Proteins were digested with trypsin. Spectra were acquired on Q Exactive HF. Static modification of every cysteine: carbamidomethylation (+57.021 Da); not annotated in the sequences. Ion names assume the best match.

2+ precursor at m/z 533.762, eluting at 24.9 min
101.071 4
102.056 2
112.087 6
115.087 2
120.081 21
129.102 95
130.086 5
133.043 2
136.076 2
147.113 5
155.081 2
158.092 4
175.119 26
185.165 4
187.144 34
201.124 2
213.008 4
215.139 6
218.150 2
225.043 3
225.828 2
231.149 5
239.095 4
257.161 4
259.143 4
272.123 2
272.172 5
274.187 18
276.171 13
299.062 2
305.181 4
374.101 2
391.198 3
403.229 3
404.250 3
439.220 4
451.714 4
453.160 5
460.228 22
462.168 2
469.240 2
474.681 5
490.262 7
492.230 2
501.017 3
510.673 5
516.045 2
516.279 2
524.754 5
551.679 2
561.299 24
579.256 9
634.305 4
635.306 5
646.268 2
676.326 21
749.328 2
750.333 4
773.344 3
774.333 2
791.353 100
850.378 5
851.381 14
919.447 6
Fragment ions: y7 = 791.353, y1 = 175.119, y5 = 561.299, y8^2 = 460.228, y6 = 676.326, Imm-F = 120.081, y2 = 274.187, b2 = 276.171, y4 = 490.262, Imm-R-NH3 = 112.087, y8 = 919.447, precursor-H2O^2 = 524.754, b2-NH3 = 259.143, y8-NH3^2 = 451.714, y1-NH3 = 158.092, y2-NH3 = 257.161, b3 = 391.198, y3 = 403.229, y7-H2O = 773.344, y7-NH3 = 774.333, Imm-E = 102.056
Potential peptides:
1) FKDDASEVR	99%
Mods: none; Chemical formula: C45H71N13O17; Monoisotopic mass: 1065.5091 Da; Intensity explained: 51%; Measured neutral mass: 1065.509 Da